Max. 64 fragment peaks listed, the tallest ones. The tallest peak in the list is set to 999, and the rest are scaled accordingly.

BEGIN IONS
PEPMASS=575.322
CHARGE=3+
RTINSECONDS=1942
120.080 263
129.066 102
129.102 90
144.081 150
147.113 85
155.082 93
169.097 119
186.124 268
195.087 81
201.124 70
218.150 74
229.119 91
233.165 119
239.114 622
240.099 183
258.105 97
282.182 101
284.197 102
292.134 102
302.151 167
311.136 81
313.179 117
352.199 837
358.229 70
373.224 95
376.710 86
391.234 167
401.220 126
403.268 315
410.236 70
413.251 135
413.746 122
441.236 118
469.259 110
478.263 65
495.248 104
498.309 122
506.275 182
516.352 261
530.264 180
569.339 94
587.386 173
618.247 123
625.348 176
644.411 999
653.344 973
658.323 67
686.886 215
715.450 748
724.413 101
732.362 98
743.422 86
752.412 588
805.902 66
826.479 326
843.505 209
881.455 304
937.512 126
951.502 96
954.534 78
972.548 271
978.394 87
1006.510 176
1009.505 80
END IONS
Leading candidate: THLPGFVEQAGALK[+57.0215]AK (0.90)
Intensity explained: 75%
Bond coverage: 13 of 15
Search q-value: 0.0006
Order not shown by the fragments: T1-H2, P4-G5
Identified fragments: 120.080 [imm. F], 129.066 [internal AG], 129.102 [y1-H2O], 147.113 [y1], 155.082 [internal PG], 201.124 [y2-NH3], 218.150 [y2], 229.119 [internal VE], 239.114 [b2], 302.151 [internal PGF], 352.199 [b3], 358.229 [y7(2+)], 376.710 [b7(2+)], 401.220 [internal PGFV], 403.268 [y3], 413.746 [y8-NH3(2+)], 441.236 [b8(2+)], 478.263 [y9-NH3(2+)], 506.275 [b5], 516.352 [y4], 530.264 [internal PGFVE], 587.386 [y5], 625.348 [a6], 644.411 [y6], 653.344 [b6], 658.323 [internal PGFVEQ], 686.886 [y13(2+)], 715.450 [y7], 724.413 [a7], 743.422 [y14(2+)], 752.412 [b7], 826.479 [y8-NH3], 843.505 [y8], 881.455 [b8], 954.534 [y9-H2O], 972.548 [y9], 1009.505 [b9]

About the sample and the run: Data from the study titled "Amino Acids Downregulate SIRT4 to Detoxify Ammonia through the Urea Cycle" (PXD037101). The sample comes from Mus musculus. The sample: material: liver; extract: carbamyl-lysine peptide immunoenrichment. Digestion protease: trypsin. Spectra were recorded on Orbitrap Fusion Lumos using HCD fragmentation.